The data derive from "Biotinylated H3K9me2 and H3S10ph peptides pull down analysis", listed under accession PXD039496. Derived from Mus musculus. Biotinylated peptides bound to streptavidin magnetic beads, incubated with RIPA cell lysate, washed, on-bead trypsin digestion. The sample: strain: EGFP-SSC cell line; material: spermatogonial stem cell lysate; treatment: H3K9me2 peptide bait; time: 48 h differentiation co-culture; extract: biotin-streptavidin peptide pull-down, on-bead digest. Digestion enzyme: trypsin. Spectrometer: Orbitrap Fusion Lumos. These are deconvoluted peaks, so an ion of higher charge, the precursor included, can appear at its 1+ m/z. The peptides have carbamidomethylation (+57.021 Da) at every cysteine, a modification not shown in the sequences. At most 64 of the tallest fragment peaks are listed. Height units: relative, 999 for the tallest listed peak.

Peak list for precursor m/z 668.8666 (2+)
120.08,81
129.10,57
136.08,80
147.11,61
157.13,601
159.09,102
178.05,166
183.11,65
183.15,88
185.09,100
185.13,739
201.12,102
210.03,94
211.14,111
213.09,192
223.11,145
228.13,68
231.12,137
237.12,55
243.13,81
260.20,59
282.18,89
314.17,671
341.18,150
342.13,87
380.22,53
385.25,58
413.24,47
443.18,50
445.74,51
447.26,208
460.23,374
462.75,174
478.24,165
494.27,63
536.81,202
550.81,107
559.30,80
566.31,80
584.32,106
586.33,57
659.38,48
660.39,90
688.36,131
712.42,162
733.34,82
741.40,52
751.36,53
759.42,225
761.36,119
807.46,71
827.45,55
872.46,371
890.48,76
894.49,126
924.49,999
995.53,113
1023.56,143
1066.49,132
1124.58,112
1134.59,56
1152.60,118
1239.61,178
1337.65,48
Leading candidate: ALEVPDKHPLAF
Probability: 0.99
Formula: C63H97N15O17; Calculated mass: 1335.7187 Da; Precursor mass error: -0.0 ppm; Bonds covered: 10 of 11; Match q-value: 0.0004; Source protein: Large ribosomal subunit protein uL30-like 1 (Rpl7l1, Q9D8M4); Residues: 78-89; Organism: Mus musculus
Peak assignments: 120.08 immonium F | 157.13 a2 | 183.15 PL-CO internal | 185.09 PD-CO internal | 185.13 b2 | 211.14 PL internal | 213.09 PD internal | 237.12 y2 | 243.13 LE internal | 282.18 PLA internal | 314.17 b3 | 341.18 PDK internal | 385.25 a4 | 413.24 b4 | 445.74 b8^2 | 447.26 y4 | 462.75 y8^2 | 478.24 PDKH internal | 494.27 b9^2 | 550.81 b10^2 | 584.32 y5 | 586.33 b11^2 | 712.42 y6 | 827.45 y7 | 872.46 b8-H2O | 890.48 b8 | 924.49 y8 | 1023.56 y9 | 1134.59 y10-H2O | 1152.60 y10